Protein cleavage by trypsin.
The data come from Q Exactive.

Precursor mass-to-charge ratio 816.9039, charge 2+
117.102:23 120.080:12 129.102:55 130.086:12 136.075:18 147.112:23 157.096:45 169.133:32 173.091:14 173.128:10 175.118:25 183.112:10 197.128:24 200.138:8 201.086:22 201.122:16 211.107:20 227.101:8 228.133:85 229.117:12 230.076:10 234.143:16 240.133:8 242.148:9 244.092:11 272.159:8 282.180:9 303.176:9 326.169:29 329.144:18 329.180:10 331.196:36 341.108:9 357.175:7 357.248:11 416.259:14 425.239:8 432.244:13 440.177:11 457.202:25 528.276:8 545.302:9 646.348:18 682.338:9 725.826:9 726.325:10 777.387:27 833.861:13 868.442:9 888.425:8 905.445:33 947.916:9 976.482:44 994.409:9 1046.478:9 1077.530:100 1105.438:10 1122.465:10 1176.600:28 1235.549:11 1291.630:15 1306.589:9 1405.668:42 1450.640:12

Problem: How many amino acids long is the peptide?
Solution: 14 amino acid residues.

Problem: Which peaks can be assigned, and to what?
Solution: 1077.530 -> y9, 228.133 -> b2, 976.482 -> y8, 1405.668 -> y12, 905.445 -> y7, 1176.600 -> y10, 777.387 -> y6, 457.202 -> b4, 175.118 -> y1, 211.107 -> b2-NH3, 646.348 -> y5, 329.144 -> int NDV, 201.122 -> int VT, 1291.630 -> y11, 416.259 -> y3, 173.091 -> int TA, 440.177 -> b4-NH3, 183.112 -> int VT-H2O, 230.076 -> int ND, 173.128 -> int VT-CO, 303.176 -> y2, 545.302 -> y4, 242.148 -> int IQ, 528.276 -> y4-NH3, 200.138 -> a2, 888.425 -> y7-NH3, 272.159 -> int VTA

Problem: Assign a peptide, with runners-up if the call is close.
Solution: VQNDVTAQMTEIQR, 0.99